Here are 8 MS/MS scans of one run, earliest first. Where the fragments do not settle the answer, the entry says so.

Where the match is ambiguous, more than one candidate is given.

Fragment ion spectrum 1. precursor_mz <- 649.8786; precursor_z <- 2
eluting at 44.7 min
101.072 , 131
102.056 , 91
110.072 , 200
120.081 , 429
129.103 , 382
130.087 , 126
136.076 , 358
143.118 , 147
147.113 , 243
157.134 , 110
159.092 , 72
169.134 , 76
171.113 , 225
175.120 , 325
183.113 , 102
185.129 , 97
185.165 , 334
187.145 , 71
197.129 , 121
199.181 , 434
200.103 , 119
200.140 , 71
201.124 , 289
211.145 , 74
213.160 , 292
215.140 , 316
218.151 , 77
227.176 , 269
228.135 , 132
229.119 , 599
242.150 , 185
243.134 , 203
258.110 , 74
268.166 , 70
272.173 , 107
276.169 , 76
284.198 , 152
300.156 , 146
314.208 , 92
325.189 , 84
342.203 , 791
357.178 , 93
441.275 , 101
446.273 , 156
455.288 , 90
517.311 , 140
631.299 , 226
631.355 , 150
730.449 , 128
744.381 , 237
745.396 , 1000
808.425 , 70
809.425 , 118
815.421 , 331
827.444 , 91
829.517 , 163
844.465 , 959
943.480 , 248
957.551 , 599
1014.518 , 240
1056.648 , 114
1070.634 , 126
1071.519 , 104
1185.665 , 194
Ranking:
- IDLLVNNAGITR - 75%
Measured neutral mass: 1297.743 Da
Labelled peaks:
- internal GI-CO, 143.118
- internal GI, 171.113
- y1, 175.120
- internal LV-CO, 185.165
- internal IT-CO, 187.145
- internal IT-H2O, 197.129
- internal LL-CO, 199.181
- a2, 201.124
- internal LV, 213.160
- internal IT, 215.140
- internal LL, 227.176
- b2, 229.119
- internal AGI, 242.150
- y2, 276.169
- a3, 314.208
- b3, 342.203
- internal DLLV, 441.275
- y4, 446.273
- b4, 455.288
- y5, 517.311
- y6, 631.355
- y7, 745.396
- y8-NH3, 827.444
- y8, 844.465
- y9, 957.551
- y10, 1070.634
- y11, 1185.665

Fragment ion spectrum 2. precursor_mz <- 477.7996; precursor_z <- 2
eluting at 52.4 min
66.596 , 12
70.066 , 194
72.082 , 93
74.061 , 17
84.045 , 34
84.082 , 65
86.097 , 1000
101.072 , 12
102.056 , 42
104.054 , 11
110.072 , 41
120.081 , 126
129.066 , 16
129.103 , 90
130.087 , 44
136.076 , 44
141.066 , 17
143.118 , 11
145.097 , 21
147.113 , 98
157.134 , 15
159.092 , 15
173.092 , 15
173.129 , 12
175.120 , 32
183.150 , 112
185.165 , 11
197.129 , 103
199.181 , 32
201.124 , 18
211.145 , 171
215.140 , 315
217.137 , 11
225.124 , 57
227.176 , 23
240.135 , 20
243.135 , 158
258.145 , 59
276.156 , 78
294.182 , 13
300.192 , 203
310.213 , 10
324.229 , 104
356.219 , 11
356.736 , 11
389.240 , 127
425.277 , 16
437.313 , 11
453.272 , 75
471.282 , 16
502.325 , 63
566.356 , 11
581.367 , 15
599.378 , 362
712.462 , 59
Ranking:
- EILPLLEK - 99%
Modified residues: none | Formula: C45H79N9O13 | Matched intensity: 84% | Measured neutral mass: 953.585 Da
Labelled peaks:
- imm P, 70.066
- imm E-H2O, 84.045
- imm K-NH3, 84.082
- imm L/I, 86.097
- a1, 102.056
- y1-H2O, 129.103
- y1-NH3, 130.087
- y1, 147.113
- internal LP-CO, 183.150
- internal IL-CO, 199.181
- internal LP, 211.145
- a2, 215.140
- b2-H2O, 225.124
- internal IL, 227.176
- b2, 243.135
- y2-H2O, 258.145
- y2, 276.156
- y5^2, 300.192
- internal ILP, 324.229
- b3, 356.219
- y6^2, 356.736
- y3, 389.240
- a4, 425.277
- internal ILPL, 437.313
- b4, 453.272
- y4, 502.325
- b5, 566.356
- y5-H2O, 581.367
- y5, 599.378
- y6, 712.462

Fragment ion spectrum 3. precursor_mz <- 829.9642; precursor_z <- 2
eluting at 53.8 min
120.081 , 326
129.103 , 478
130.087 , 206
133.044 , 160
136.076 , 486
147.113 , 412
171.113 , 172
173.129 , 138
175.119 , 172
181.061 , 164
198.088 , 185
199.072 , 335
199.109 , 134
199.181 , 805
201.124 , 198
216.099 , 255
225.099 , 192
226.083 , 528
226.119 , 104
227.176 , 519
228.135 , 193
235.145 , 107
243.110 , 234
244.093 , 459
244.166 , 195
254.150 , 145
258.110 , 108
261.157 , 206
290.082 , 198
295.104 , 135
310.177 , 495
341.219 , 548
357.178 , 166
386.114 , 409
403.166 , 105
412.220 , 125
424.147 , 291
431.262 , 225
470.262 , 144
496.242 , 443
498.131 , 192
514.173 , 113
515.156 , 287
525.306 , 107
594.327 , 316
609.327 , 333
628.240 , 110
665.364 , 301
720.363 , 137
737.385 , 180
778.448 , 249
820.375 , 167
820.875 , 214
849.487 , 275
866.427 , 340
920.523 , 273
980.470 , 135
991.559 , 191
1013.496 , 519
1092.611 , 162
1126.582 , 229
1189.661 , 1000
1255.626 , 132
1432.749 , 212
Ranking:
- IINEPTAAALAYGLNK - 75%
Measured neutral mass: 1657.914 Da
Labelled peaks:
- y1-H2O, 129.103
- y1-NH3, 130.087
- imm Y, 136.076
- y1, 147.113
- a2, 199.181
- b2, 227.176
- y2, 261.157
- b3, 341.219
- internal INE, 357.178
- internal PTAAA, 412.220
- y4, 431.262
- b4, 470.262
- internal PTAAAL, 525.306
- y5, 594.327
- y6, 665.364
- y7, 778.448
- y8, 849.487
- y9, 920.523
- y10, 991.559
- y11, 1092.611
- y12, 1189.661
- y14, 1432.749

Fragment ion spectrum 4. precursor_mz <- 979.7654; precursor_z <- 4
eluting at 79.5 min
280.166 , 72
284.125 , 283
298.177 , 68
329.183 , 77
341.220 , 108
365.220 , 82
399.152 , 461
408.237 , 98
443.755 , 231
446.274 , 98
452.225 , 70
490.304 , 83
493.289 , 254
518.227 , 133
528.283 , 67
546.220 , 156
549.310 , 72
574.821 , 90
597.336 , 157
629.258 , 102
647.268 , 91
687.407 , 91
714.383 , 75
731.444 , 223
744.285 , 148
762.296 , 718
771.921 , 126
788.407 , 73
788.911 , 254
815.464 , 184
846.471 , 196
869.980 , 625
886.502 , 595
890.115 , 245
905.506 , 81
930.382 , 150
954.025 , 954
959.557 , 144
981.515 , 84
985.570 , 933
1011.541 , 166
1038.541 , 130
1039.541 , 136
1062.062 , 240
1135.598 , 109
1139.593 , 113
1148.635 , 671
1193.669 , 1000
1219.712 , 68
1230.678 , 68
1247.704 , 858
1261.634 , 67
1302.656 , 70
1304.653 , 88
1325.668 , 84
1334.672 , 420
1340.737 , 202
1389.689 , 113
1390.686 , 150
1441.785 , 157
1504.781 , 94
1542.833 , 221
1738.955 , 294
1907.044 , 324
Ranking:
- KGSITSLQAVYVPADDFTDPAPVTTFPHLDATIALSR with an M+1 precursor - 99%
Modified residues: none | Formula: C177H276N44O56 | Matched intensity: 79% | Measured neutral mass: 3915.032 Da (M+1 peak)
Labelled peaks:
- internal PVT-H2O, 280.166
- internal PAD, 284.125
- internal PVT, 298.177
- internal SLQ, 329.183
- internal PAPV, 365.220
- internal PADD, 399.152
- b8^2, 408.237
- b9^2, 443.755
- y4, 446.274
- b10^2, 493.289
- internal PADDF, 546.220
- b11^2, 574.821
- y11^2, 597.336
- internal PADDFT, 647.268
- b7, 687.407
- y7, 731.444
- y14^2, 771.921
- b8, 815.464
- y8, 846.471
- y16^2, 869.980
- b9, 886.502
- y25^3, 890.115
- y17^2, 905.506
- y18^2, 954.025
- y9, 959.557
- b10, 985.570
- y19^2, 1011.541
- y20^2, 1062.062
- y21^2, 1135.598
- b11, 1148.635
- y11, 1193.669
- a12, 1219.712
- b12-NH3, 1230.678
- b12, 1247.704
- y25-H2O^2, 1325.668
- y25^2, 1334.672
- y12, 1340.737
- y13, 1441.785
- y14, 1542.833
- y16, 1738.955
- y18, 1907.044

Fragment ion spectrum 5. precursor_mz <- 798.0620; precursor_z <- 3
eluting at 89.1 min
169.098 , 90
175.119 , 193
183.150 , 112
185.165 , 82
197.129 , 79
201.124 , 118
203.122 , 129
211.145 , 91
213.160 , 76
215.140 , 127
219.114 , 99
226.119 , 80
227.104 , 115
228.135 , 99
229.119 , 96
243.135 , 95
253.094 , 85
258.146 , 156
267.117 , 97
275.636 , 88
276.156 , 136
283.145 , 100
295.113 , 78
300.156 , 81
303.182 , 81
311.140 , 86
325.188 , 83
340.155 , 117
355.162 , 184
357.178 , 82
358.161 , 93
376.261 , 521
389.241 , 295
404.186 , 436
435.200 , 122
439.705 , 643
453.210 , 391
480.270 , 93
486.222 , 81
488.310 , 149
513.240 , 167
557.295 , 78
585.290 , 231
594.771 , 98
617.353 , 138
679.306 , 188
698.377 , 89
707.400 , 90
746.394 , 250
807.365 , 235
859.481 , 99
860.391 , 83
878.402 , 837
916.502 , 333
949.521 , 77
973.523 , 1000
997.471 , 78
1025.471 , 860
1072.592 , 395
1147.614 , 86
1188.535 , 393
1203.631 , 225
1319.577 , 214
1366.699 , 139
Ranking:
- HDSLPEQAFYMVGGIEEVIEK with an M+1 precursor - 99%
Modified residues: none | Formula: C107H163N25O35S | Matched intensity: 83% | Measured neutral mass: 2391.164 Da (M+1 peak)
Labelled peaks:
- internal LP-CO, 183.150
- internal VI-CO, 185.165
- internal SL, 201.124
- internal LP, 211.145
- internal VI, 213.160
- internal IE-CO, 215.140
- internal AF, 219.114
- internal PE, 227.104
- internal GGI, 228.135
- internal EV, 229.119
- internal IE, 243.135
- b2, 253.094
- y2-H2O, 258.146
- internal YM-CO, 267.117
- b5^2, 275.636
- y2, 276.156
- internal FY-CO, 283.145
- internal YM, 295.113
- internal GIE, 300.156
- internal FY, 311.140
- b6^2, 340.155
- internal PEQ, 355.162
- internal GGIE, 357.178
- internal EEV, 358.161
- y3, 389.241
- b7^2, 404.186
- b4-H2O, 435.200
- b8^2, 439.705
- b4, 453.210
- y4, 488.310
- b9^2, 513.240
- b10^2, 594.771
- y5, 617.353
- b6, 679.306
- y6, 746.394
- b7, 807.365
- y7, 859.481
- b8-H2O, 860.391
- b8, 878.402
- y8, 916.502
- y9, 973.523
- a9, 997.471
- b9, 1025.471
- y10, 1072.592
- b10, 1188.535
- y11, 1203.631
- b11, 1319.577
- y12, 1366.699

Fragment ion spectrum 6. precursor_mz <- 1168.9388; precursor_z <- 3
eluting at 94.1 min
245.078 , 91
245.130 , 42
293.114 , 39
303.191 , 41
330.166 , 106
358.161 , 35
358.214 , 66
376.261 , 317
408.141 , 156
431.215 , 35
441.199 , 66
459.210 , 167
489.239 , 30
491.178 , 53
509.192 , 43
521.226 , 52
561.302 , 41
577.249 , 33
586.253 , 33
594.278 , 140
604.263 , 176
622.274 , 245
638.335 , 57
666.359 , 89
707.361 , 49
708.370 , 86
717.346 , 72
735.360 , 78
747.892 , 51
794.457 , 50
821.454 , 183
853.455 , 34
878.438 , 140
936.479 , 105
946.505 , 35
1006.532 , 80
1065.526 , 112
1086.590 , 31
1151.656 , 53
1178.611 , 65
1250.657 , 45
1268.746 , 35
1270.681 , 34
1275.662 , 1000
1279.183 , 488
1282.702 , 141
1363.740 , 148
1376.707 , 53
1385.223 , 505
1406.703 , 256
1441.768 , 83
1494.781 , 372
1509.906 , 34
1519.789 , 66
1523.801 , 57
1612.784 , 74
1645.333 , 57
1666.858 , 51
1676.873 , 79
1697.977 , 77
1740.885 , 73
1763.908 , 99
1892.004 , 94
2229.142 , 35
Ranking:
- TLDEYIPDPVRPTDQPFLMPIEDIFSIEGR with an M+1 precursor - 90%
Modified residues: none | Formula: C159H243N37O50S | Matched intensity: 54% | Measured neutral mass: 3503.795 Da (M+1 peak)
Labelled peaks:
- internal DE, 245.078
- internal PF, 245.130
- internal EY, 293.114
- b3, 330.166
- internal LDE, 358.161
- internal PFL, 358.214
- internal DEY, 408.141
- a4, 431.215
- b4-H2O, 441.199
- b4, 459.210
- internal YIPD, 489.239
- internal LDEY, 521.226
- y5, 561.302
- a5, 594.278
- b5-H2O, 604.263
- b5, 622.274
- y11^2, 638.335
- internal PVRPTD, 666.359
- a6, 707.361
- y6, 708.370
- b6-H2O, 717.346
- b6, 735.360
- y7, 821.454
- y8, 936.479
- y9, 1065.526
- y10, 1178.611
- y11, 1275.662
- y12, 1406.703
- y13, 1519.789
- b14, 1612.784
- y14, 1666.858
- y15, 1763.908

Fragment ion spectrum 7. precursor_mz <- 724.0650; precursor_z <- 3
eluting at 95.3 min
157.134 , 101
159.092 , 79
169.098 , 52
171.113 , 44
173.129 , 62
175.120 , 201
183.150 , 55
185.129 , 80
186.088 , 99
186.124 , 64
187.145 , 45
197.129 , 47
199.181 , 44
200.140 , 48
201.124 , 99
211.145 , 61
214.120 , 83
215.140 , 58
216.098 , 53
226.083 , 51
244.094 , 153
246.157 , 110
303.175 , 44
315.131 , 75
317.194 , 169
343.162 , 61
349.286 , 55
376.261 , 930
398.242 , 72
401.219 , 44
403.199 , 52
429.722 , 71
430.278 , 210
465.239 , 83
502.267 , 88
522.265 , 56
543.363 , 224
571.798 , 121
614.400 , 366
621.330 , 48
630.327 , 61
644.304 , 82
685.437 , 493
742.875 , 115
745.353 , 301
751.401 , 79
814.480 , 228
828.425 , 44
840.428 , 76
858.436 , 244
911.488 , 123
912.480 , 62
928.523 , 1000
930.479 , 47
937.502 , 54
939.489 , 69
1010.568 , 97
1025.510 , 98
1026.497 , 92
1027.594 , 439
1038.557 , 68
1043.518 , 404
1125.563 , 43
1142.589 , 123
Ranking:
- TPGFVGADLANVVNEAALLAAR with an M+1 precursor - 98%
Modified residues: none | Formula: C96H157N27O30 | Matched intensity: 69% | Measured neutral mass: 2169.173 Da (M+1 peak)
Labelled peaks:
- internal LA-CO, 157.134
- a2, 171.113
- y1, 175.120
- internal LA, 185.129
- internal AN, 186.088
- internal NV-CO, 186.124
- internal NV, 214.120
- internal NE-CO, 216.098
- internal NE-H2O, 226.083
- internal NE, 244.094
- y2, 246.157
- internal NEA, 315.131
- y3, 317.194
- internal VNE, 343.162
- internal LANV, 398.242
- internal PGFV, 401.219
- b4, 403.199
- y4, 430.278
- b5, 502.267
- y5, 543.363
- y6, 614.400
- b7, 630.327
- y7, 685.437
- b8, 745.353
- y8, 814.480
- b9-H2O, 840.428
- b9, 858.436
- y9, 928.523
- y10-NH3, 1010.568
- b11-H2O, 1025.510
- b11-NH3, 1026.497
- y10, 1027.594
- b11, 1043.518
- b12-NH3, 1125.563
- b12, 1142.589

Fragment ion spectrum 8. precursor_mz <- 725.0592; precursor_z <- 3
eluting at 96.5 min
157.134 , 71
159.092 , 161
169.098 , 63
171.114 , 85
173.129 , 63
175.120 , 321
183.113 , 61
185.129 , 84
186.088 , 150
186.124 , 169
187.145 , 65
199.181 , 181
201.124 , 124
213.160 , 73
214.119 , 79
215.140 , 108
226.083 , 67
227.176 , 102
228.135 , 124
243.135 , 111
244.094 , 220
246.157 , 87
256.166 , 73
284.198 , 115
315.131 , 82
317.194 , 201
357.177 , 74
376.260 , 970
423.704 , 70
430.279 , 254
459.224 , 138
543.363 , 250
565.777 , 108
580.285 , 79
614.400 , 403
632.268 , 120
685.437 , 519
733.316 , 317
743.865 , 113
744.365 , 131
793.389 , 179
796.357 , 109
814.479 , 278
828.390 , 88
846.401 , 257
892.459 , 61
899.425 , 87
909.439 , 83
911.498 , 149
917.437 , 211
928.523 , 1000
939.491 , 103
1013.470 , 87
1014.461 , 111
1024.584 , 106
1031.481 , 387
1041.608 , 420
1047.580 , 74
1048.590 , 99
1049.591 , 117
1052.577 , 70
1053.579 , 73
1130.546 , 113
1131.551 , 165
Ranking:
- TPGFSGADLANVINEAALLAAR with an M+2 precursor - 99%
Modified residues: none | Formula: C95H155N27O31 | Matched intensity: 68% | Measured neutral mass: 2172.156 Da (M+2 peak)
Labelled peaks:
- internal LA-CO, 157.134
- a2, 171.114
- y1, 175.120
- internal LA, 185.129
- internal AN, 186.088
- internal NV-CO, 186.124
- internal LL-CO, 199.181
- internal VI, 213.160
- internal NV, 214.119
- internal NE-H2O, 226.083
- internal LL, 227.176
- a3, 228.135
- internal NE, 244.094
- y2, 246.157
- internal AAL, 256.166
- internal NEA, 315.131
- y3, 317.194
- internal INE, 357.177
- y4, 430.279
- y5, 543.363
- y6, 614.400
- y7, 685.437
- b8, 733.316
- y8, 814.479
- b9-H2O, 828.390
- b9, 846.401
- b10-H2O, 899.425
- y9-NH3, 911.498
- b10, 917.437
- y9, 928.523
- b11-H2O, 1013.470
- b11-NH3, 1014.461
- y10-NH3, 1024.584
- b11, 1031.481
- y10, 1041.608
- b12, 1130.546
- b12 isotope, 1131.551

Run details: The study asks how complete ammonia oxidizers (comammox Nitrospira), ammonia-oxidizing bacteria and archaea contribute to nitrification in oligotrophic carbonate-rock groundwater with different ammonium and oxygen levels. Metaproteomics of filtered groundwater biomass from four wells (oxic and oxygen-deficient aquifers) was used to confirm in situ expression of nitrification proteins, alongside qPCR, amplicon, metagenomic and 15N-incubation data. The sample: material: groundwater filter biomass (0.2 µm); setting: karstic carbonate rock aquifer groundwater; extract: phenol-chloroform protein extract, in-gel tryptic digest. The proteins were cleaved with trypsin. Recorded with HCD fragmentation (instrument: Q Exactive HF).